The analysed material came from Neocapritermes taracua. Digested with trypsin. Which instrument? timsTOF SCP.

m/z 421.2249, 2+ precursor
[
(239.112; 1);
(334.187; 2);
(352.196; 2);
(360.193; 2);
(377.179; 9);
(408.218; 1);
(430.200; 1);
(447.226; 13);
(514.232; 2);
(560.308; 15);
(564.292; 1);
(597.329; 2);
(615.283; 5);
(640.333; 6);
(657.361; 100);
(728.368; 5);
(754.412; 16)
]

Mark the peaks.
y3+ at 360.19, y4-NH3+ at 430.20, y4+ at 447.23, y5+ at 560.31, y6-NH3+ at 640.33, y6+ at 657.36, y7+ at 754.41

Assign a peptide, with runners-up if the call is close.
SPPLSQGR [99%]

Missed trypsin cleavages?
It has none.

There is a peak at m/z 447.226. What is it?
What appears at m/z 447.226 is y4+, namely the last 4 residues (SQGR), charge 1+.

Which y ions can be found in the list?
y3, y4, y5, y6 and y7.